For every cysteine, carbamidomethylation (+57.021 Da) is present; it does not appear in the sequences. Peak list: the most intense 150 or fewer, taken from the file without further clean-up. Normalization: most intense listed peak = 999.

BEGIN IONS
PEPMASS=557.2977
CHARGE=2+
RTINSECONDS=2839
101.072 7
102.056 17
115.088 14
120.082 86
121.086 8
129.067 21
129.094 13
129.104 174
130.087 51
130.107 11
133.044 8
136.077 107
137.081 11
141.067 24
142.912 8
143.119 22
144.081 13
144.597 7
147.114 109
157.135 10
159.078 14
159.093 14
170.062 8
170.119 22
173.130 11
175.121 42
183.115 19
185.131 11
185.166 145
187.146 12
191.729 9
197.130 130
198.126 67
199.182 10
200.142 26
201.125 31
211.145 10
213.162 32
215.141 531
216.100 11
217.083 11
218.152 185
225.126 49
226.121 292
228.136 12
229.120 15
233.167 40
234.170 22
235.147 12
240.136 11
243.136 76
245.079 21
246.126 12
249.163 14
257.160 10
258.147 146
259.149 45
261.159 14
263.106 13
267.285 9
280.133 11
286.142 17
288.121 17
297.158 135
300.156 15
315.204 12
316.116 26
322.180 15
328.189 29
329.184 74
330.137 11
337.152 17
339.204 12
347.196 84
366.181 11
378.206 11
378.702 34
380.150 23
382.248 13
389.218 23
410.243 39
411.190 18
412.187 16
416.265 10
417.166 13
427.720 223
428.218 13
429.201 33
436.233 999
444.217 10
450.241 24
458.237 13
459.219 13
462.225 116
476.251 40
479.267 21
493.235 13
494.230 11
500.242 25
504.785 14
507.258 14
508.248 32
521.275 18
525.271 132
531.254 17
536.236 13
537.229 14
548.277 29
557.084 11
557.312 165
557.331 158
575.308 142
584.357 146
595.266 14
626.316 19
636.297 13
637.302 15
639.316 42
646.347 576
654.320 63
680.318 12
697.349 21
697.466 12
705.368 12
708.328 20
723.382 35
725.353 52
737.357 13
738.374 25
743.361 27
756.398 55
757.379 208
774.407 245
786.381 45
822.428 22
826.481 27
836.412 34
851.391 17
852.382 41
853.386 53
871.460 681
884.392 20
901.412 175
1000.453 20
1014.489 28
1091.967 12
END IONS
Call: ELPQALDEAK (99%)
Elemental formula: C48H80N12O18 | Bond coverage: 8 of 9 | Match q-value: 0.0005 | Measured neutral mass: 1112.581 Da | Order taken from the database: E1-L2
Peaks accounted for:
436.23  y8++
871.46  y8
646.35  y6
215.14  a2
226.12  PQ internal
774.41  y7
427.72  y8-NH3++
757.38  y7-NH3
218.15  y2
129.10  y1-H2O
575.31  y5
297.16  PQA internal
525.27  PQALD internal
462.23  y4
147.11  y1
347.20  y3
243.14  b2
329.18  y3-H2O
198.13  PQ-CO internal
654.32  PQALDE internal
756.40  y7-H2O
130.09  y1-NH3
225.13  b2-H2O
410.24  LPQA internal
378.70  y7-H2O++
429.20  ALDE internal
201.13  y2-NH3
316.12  DEA internal
200.14  y2-H2O
450.24  b4-H2O
245.08  DE internal
521.28  b5-H2O
102.06  a1
300.16  ALD internal
322.18  b3-H2O
229.12  LD internal
428.22  QALD internal
339.20  LPQ internal
185.13  AL internal
130.11  y1-H2O iso1
217.08  DE-CO internal
211.15  LP internal
444.22  y4-H2O
157.14  AL-CO internal
101.07  imm Q

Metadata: The proteins were cleaved with trypsin. Acquisition: HCD on Orbitrap Fusion Lumos.